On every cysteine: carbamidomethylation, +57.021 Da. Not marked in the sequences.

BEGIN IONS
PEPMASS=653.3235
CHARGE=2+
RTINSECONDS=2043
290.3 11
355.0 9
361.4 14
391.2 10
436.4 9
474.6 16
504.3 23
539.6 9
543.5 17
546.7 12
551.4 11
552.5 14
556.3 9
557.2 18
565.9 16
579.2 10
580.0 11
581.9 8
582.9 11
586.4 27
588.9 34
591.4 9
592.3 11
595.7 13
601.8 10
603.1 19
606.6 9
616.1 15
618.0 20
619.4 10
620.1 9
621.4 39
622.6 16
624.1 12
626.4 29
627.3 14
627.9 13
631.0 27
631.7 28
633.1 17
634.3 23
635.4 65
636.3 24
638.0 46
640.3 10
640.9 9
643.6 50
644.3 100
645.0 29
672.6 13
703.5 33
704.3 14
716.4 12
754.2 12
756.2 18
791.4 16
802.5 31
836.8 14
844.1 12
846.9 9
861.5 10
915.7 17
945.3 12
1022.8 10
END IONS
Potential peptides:
1. M[+15.9949]NEIVTQIADR (fairly high, 95%)
Modifications: oxidation on M1
Mass error: -5.4 ppm
Matched intensity: 24%
From protein: DUF937 domain-containing protein (RL1312, Q1MJQ1)
Position in protein: 1-11
Residues whose order the peaks leave open: N2-E3, T6-Q7, D10-R11
Fragment ions: y2 (290.3) | y3 (361.4) | b3 (391.2) | y4 (474.6) | b4 (504.3) | y10²⁺ (580.0) | b5-NH3 (586.4) | precursor-H2O²⁺ (644.3) | y6 (703.5) | y7 (802.5) | y8 (915.7)

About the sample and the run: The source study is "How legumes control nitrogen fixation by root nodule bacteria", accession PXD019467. The sample material stems from Rhizobium johnstonii 3841. The study compares the proteome of Rhizobium leguminosarum bv. viciae 3841 bacteroids isolated from pea root nodules with free-living cells, to support building a core metabolic model of bacteroid metabolism. Unlabelled bacteroids were mixed with 15N-labelled free-living cells in equal protein amounts (three replicates), separated by SDS-PAGE into gel slices, and each slice was analysed by LC-MS/MS. Experimental condition: strain: 3841; material: bacterial cells (nodule bacteroids mixed with free-living cells); mix: unlabelled pea nodule bacteroids vs 15N-labelled free-living cells (AMS with succinate). enzyme=trypsin. Acquisition: CID on LTQ Orbitrap. Low-resolution MS/MS; allow 0.5 m/z on fragment masses.